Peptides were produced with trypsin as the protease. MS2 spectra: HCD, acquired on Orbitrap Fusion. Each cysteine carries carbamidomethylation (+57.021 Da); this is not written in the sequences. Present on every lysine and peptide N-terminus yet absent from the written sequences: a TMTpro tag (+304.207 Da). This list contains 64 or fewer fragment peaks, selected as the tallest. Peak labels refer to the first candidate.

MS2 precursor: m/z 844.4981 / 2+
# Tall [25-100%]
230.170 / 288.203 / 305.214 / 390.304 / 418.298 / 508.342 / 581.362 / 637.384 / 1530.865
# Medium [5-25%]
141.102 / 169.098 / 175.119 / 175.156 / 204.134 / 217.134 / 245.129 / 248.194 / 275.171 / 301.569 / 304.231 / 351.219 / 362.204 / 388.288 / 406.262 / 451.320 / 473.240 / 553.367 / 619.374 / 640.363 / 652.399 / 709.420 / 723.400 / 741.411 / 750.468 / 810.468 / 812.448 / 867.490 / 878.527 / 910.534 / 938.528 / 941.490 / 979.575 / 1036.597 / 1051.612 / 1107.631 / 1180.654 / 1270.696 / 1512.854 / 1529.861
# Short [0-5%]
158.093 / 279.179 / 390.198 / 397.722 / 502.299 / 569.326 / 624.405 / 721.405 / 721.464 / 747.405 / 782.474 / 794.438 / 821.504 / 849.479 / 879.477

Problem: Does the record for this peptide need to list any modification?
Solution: No, none to report.

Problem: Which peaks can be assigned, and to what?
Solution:
451.320 y1
508.342 y2
637.384 y3
750.468 y4
821.504 y5
878.527 y6
979.575 y7
1036.597 y8
1107.631 y9
1270.696 y10
418.298 b1
581.362 b2
652.399 b3
709.420 b4
810.468 b5
867.490 b6
938.528 b7
1051.612 b8
1180.654 b9
619.374 y3-H2O
849.479 b6-H2O
390.304 a1
553.367 a2
624.405 a3
782.474 a5
910.534 a7
305.214 cleaved tag

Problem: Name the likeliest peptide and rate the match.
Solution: IYAGTGALEGK
P(correct): 0.99

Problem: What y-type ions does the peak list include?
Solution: y1, y2, y3, y4, y5, y6, y7, y8, y9 and y10.

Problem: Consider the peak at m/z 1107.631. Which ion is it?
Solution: The ion at m/z 1107.631 is y9, corresponding to the last 9 residues (AGTGALEGK), charge 1+.